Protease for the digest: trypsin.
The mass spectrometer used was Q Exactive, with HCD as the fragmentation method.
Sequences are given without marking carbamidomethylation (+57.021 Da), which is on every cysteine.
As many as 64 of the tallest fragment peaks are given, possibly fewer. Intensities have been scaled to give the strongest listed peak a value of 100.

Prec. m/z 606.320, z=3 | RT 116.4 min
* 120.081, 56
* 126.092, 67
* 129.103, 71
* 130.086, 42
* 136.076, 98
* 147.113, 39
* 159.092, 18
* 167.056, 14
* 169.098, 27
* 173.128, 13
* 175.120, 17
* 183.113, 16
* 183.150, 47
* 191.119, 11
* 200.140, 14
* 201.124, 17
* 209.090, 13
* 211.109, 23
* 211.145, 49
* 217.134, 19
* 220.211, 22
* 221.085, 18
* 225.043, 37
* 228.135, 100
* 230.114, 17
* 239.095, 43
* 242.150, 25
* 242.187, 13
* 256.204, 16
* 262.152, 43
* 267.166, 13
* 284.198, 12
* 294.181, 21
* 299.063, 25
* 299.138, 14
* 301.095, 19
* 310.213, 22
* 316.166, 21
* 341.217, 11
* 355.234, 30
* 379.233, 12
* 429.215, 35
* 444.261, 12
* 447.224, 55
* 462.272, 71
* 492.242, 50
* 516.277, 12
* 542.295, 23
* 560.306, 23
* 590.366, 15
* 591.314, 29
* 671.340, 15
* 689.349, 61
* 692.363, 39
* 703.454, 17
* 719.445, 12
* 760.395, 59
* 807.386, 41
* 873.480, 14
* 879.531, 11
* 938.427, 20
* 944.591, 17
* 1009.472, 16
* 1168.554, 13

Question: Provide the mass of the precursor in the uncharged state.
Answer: A neutral mass of 1815.938 Da follows from (m/z − 1.00728) × 3.

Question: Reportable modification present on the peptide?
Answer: Nope.

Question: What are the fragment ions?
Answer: 228.135 b2, 492.242 y4, 262.152 y2, 807.386 y7, 692.363 y6, 591.314 y5, 211.109 b2-NH3, 310.213 int(PLV), 938.427 y8, 175.120 y1, 230.114 int(SAA), 1009.472 y9, 200.140 a2, 719.445 b7-H2O, 879.531 b9, 341.217 b3

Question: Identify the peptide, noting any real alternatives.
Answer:
- LNIPLVSAAMDTVTESR	secure, 99%

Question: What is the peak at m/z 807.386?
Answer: At m/z 807.386: y7, corresponding to the last 7 residues (DTVTESR), charge 1+.

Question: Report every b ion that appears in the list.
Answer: b2, b3 and b9.

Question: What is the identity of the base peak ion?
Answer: For m/z 228.135, the assignment is b2: the first 2 residues (LN), charge 1+.

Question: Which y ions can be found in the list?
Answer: y1, y2, y4, y5, y6, y7, y8 and y9.